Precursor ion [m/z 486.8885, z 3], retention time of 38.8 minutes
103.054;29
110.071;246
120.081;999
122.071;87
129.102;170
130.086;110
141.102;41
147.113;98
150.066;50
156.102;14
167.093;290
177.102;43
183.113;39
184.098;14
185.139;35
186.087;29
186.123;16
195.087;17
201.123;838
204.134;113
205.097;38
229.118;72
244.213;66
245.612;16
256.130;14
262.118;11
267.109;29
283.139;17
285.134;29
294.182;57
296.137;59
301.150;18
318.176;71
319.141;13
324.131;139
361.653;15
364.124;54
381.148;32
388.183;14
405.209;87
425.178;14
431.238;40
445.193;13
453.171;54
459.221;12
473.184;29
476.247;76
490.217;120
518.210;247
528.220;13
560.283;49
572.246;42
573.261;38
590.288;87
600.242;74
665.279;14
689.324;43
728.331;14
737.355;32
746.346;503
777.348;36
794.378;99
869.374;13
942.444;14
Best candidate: (+57.02)-HEGHFGFNASNGK
Confidence in the match: low
Also possible: H(+57.02)EGHFGFNASNGK (very low)
Positional isomers that this scan does not fully resolve.
Neutral mass: 1457.644 Da
Annotated peaks for the first candidate:
  110.071 imm(H)
  120.081 imm(F)
  129.102 y(1)-H2O
  130.086 y(1)-NH3
  147.113 y(1)
  167.093 a(1)
  177.102 internal-FG-CO
  186.087 internal-NA
  186.123 y(2)-H2O
  195.087 b(1)
  204.134 y(2)
  205.097 internal-FG
  262.118 internal-FN
  285.134 internal-HF
  296.137 a(2)
  301.150 y(3)-NH3
  318.176 y(3)
  319.141 internal-GFN
  324.131 b(2)
  361.653 b(6)++
  381.148 b(3)
  388.183 y(4)-NH3
  405.209 y(4)
  459.221 y(5)-NH3
  476.247 y(5)
  490.217 a(4)
  518.210 b(4)
  573.261 y(6)-NH3
  590.288 y(6)
  665.279 b(5)
  737.355 y(7)
  777.348 y(8)-NH3
  794.378 y(8)
  869.374 b(7)

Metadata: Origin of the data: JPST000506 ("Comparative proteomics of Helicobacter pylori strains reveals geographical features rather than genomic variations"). Sample details: organism: Helicobacter pylori. The sample was digested using trypsin.